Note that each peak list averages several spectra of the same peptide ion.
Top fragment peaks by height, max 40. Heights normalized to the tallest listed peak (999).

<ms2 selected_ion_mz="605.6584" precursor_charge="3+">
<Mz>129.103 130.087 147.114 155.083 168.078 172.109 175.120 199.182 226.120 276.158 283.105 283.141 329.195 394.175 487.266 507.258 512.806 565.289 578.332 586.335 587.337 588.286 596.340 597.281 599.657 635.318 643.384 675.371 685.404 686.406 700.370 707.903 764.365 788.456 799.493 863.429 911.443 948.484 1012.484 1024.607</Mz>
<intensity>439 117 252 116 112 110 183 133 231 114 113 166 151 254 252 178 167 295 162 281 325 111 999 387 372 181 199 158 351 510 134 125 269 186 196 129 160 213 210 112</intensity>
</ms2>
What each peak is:
147.114	y1
276.158	y2
675.371	y6
788.456	y7
643.384	y11++
707.903	y12++
129.103	y1-H2O
130.087	y1-NH3
578.332	y10-NH3++
168.078	b2-H2O
283.105	b3-NH3
599.657	prec-H2O+++
First choice: QGNTELQQKLNTALEK (90%)
Mods: none
Chemical formula: C76H131N23O28
Theoretical neutral mass: 1813.9534 Da
Share of listed intensity explained: 26%
Cleavages seen: 6 of 15
Protein's organism: Escherichia coli

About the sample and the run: The sample analysed here came from Escherichia coli. The peptide ions were fragmented by HCD.